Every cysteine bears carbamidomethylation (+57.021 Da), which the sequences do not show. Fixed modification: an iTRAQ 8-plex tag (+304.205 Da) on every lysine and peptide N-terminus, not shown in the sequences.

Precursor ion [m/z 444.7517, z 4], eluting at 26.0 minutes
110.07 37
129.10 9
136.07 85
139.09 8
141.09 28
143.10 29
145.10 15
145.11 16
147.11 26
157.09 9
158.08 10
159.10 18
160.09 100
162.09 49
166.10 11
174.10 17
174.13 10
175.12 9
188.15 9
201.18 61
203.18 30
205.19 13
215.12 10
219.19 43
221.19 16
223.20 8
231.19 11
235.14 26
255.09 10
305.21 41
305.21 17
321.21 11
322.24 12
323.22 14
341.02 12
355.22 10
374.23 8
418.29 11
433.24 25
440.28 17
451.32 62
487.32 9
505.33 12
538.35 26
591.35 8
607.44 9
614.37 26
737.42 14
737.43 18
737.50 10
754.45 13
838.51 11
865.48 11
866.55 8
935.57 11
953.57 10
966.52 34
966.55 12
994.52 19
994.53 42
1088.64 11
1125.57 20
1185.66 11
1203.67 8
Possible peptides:
1. RFEQEMLSK (prob. 99%)
Chemical formula: C64[13C]14H130N20[15N]2O22S | Protein match: STE20-like serine/threonine-protein kinase (Slk, O54988) | Protein positions: 860-868 | Precursor neutral mass: 1774.978 Da | Residues whose order the peaks leave open: R1-E3
Assigned peaks:
m/z 305.21: tag ion
m/z 433.24: b4++
m/z 451.32: y1+
m/z 538.35: y2+
m/z 737.43: b3+
m/z 865.48: b4+
m/z 966.52: a5+
m/z 994.53: b5+
m/z 1125.57: b6+

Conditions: Biological source: Mus musculus. Cell pellets after 24 h inhibitor or DMSO treatment; tryptic digestion, iTRAQ 8-plex labelling, peptide fractionation, LC-MS/MS on TripleTOF 5600, quantification with ProteinPilot. Sample details: material: cultured fibroblast cells; time: 24 h treatment; medium: DMEM with 10% fetal bovine serum; mixed in run: normal NIH-3T3 and Ras-transformed NIH-3T3 cells treated with vehicle (DMSO), geldanamycin, PU-H71 or pochoxime A. Protein digestion was performed with trypsin. What were the spectra measured on? TripleTOF 5600.